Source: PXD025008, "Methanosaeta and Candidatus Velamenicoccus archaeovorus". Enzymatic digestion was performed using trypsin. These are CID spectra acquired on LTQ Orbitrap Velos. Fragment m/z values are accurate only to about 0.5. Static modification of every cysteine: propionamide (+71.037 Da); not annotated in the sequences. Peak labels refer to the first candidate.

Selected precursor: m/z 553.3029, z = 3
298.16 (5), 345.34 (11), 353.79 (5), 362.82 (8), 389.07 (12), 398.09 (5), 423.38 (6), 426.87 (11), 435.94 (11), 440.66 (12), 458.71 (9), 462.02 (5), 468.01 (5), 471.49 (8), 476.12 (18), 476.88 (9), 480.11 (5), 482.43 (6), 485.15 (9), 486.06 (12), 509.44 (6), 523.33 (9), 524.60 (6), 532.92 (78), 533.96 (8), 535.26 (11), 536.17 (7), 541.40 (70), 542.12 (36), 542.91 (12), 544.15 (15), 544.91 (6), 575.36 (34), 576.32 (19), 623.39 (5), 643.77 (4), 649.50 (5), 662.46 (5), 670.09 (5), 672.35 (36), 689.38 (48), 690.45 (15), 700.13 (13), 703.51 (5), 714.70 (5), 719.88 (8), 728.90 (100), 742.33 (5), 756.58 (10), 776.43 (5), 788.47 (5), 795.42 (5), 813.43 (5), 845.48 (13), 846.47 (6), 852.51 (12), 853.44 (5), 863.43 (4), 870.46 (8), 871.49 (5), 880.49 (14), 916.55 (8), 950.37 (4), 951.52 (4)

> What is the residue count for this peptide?
Its length is 16 residues.

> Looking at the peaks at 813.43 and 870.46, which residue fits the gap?
They sit 57.03 apart, and that matches glycine (G) (residue mass 57.02).

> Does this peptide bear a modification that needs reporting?
Yes. What should be reported: oxidation on M13.

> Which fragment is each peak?
575.36 (y5), 689.38 (y6 +N), 345.34 (y6²⁺), 788.47 (y7 +V), 845.48 (y8 +G), 423.38 (y8²⁺), 916.55 (y9 +A), 458.71 (y9²⁺), 509.44 (y10²⁺ +T), 742.33 (b7), 813.43 (b8 +A), 870.46 (b9 +G), 435.94 (b9²⁺), 485.15 (b10²⁺ +V), 700.13 (b14²⁺), 756.58 (b15²⁺ +L), 672.35 (y6-NH3), 623.39 (b6-H2O), 852.51 (b9-H2O), 426.87 (b9-H2O²⁺), 542.12 (b5 or b11²⁺), 690.45 (y6 iso1), 846.47 (y8 iso1), 853.44 (b9-H2O iso1), 871.49 (b9 iso1)

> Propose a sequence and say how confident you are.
{"EGLKNVTAGVNPM[Oxidation]ALK": "99%"}

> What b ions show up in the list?
b7, b8, b9, b10, b14 and b15.